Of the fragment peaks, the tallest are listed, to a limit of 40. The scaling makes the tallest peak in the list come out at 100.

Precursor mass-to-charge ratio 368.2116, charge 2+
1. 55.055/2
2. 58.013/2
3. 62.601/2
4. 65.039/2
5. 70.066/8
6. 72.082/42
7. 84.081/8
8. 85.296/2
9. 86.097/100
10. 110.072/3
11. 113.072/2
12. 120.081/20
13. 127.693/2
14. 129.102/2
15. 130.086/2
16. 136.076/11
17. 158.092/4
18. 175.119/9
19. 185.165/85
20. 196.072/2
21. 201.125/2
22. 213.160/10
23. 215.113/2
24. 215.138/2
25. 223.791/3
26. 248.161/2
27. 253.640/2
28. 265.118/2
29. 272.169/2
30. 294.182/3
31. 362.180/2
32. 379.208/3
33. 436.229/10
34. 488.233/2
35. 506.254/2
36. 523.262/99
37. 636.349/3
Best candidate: VISGFGR [0.99]
Elemental formula: C33H54N10O9
Monoisotopic mass: 734.4075 Da
Intensity explained: 85%
Source protein: Riboflavin kinase (BJF96_g2902, A0A366P7M9)
Species: Verticillium dahliae
Neutral mass: 734.409 Da
Order taken from the database: F5-G6
Assignments: 72.082 = immonium V; 86.097 = immonium L/I; 120.081 = immonium F; 158.092 = y1-NH3; 175.119 = y1; 185.165 = a2; 201.125 = int IS; 213.160 = b2; 215.113 = y2-NH3; 362.180 = y3-NH3; 379.208 = y3; 436.229 = y4; 523.262 = y5; 636.349 = y6

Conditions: The sample was sourced from Verticillium dahliae JR2. Experimental condition: strain: JR2; material: mycelium; medium: potato dextrose medium; time: 72 h growth; extract: GFP-Trap affinity pull-down. The protein sample was treated with trypsin for digestion. MS/MS acquired on Q Exactive HF. These are deconvoluted peaks, so an ion of higher charge, the precursor included, can appear at its 1+ m/z.